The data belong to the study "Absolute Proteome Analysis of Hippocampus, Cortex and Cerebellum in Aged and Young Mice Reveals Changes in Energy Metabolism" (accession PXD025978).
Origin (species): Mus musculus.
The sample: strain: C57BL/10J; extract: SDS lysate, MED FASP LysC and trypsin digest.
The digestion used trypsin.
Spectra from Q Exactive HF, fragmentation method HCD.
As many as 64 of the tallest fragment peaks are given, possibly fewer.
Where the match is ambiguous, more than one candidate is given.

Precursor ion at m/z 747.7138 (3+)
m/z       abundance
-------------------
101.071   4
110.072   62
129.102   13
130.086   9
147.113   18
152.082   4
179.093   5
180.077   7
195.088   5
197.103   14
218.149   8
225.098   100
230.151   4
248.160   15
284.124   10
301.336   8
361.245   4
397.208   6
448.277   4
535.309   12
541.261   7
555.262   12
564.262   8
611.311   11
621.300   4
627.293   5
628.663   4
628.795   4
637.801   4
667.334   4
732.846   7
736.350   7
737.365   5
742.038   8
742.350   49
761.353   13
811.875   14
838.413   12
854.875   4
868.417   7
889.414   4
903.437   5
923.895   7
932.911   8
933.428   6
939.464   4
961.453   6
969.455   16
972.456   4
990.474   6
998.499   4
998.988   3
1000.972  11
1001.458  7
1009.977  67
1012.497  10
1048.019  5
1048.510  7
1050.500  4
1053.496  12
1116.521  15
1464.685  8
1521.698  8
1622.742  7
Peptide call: LEDLHRRWDELETTTQAK
Confidence: toss-up, 60%
Not ruled out: none of these - toss-up, 40%
Observed mass: 2240.120 Da
Interpreted peaks: 101.071: Q immonium; 110.072: H immonium; 129.102: y1-18; 130.086: y1-17; 147.113: y1; 218.149: y2; 611.311: b9^2; 628.663: y15^3; 742.038: precursor-17^3; 838.413: b13-18^2; 939.464: b15-18^2; 1012.497: b16^2; 1048.019: b17^2
Probable co-eluting peptide: HSPGEITGPGGHFMTSDSSLTK (3+, m/z 748.35): 225.098: b2; 248.160: y2; 361.245: y3; 448.277: y4; 535.309: y5; 621.300: b6; 737.365: y7; 969.455: y9; 1116.521: y10; 1464.685: y14; 1521.698: y15; 1622.742: y16